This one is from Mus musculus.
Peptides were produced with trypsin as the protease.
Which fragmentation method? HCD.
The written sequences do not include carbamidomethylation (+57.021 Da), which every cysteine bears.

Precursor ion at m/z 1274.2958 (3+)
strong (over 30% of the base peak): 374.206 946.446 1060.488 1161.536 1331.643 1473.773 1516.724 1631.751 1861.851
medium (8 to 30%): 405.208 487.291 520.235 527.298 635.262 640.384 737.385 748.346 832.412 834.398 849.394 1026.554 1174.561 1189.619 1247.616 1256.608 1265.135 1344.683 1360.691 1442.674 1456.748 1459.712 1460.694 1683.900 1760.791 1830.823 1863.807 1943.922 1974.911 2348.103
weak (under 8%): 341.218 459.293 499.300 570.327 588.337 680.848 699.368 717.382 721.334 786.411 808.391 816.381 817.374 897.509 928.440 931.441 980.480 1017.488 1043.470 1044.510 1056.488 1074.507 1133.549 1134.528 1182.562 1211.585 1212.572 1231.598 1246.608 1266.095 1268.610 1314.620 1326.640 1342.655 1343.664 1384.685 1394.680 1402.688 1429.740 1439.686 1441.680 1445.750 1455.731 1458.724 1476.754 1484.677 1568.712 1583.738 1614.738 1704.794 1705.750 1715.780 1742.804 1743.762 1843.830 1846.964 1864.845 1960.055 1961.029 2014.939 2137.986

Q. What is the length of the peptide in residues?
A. It has 33 residues.

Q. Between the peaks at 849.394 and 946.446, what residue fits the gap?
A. The residue matching the gap of 97.052 is proline (P), residue mass 97.053.

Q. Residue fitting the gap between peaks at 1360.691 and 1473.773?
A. The difference is 113.082, which corresponds to leucine or isoleucine (L/I), residue mass 113.084.

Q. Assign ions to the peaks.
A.
* 341.218 = b3
* 374.206 = int PIY
* 405.208 = y3
* 487.291 = int IPIY
* 499.300 = a4
* 520.235 = y4
* 527.298 = b4
* 588.337 = int PIYIT
* 635.262 = y5
* 640.384 = b5
* 680.848 = b11^2
* 717.382 = int PIYITE
* 737.385 = b12^2
* 748.346 = y6
* 816.381 = y15^2
* 849.394 = y7
* 897.509 = b7
* 928.440 = y8-H2O
* 946.446 = y8
* 1026.554 = b8
* 1043.470 = y9-NH3
* 1060.488 = y9
* 1161.536 = y10
* 1174.561 = y21^2
* 1189.619 = b9
* 1256.608 = y11-H2O
* 1265.135 = b22-H2O^2
* 1314.620 = y12-NH3
* 1331.643 = y12
* 1343.664 = b11-NH3
* 1360.691 = b11
* 1441.680 = y13-H2O
* 1442.674 = y13-NH3
* 1456.748 = b12-NH3
* 1459.712 = y13
* 1473.773 = b12
* 1516.724 = y14
* 1614.738 = y15-NH3
* 1631.751 = y15
* 1683.900 = b14
* 1743.762 = y16-NH3
* 1760.791 = y16
* 1843.830 = y17-H2O
* 1846.964 = b15
* 1861.851 = y17
* 1960.055 = b16
* 1974.911 = y18
* 2137.986 = y19
* 2348.103 = y21

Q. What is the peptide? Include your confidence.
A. LLNWIKEEYGNIPIYITEN[+0.9840]GQGLTNPTLDDTER (prob. 90%)